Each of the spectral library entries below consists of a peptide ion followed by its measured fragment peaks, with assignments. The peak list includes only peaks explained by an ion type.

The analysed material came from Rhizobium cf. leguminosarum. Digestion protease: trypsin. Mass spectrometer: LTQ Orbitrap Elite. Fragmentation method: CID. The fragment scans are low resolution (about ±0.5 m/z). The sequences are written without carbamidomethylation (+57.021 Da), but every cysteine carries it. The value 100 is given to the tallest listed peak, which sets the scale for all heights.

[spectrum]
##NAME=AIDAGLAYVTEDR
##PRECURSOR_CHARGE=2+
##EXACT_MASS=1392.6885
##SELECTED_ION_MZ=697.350
mz;RelativeIntensity;ion
289.98;7;y2
300.00;9;b3
371.00;9;b4
419.03;21;y3
428.01;25;b5
513.17;5;a6
520.04;72;y4
520.99;8;y4 isotope
523.18;6;b6-H2O
541.17;29;b6
542.19;7;b6 isotope
594.11;7;b7-H2O
605.10;9;y11 2+
612.18;54;b7
613.17;10;b7 isotope
619.17;46;y5
620.04;11;y5 isotope
688.17;15;prec-H2O 2+
757.20;12;b8-H2O
758.19;6;b8-H2O isotope
775.27;23;b8
776.21;9;b8 isotope
782.26;100;y6
783.26;29;y6 isotope
853.28;90;y7
854.23;30;y7 isotope
856.42;7;b9-H2O
874.36;35;b9
875.30;12;b9 isotope
966.36;16;y8
967.31;7;y8 isotope
975.36;17;b10
976.34;8;b10 isotope
1023.37;30;y9
1024.40;15;y9 isotope
1094.45;11;y10
1095.48;7;y10 isotope
1104.38;8;b11
1105.45;5;b11 isotope
1209.42;25;y11
1210.43;7;y11 isotope
Assignment confidence: very strong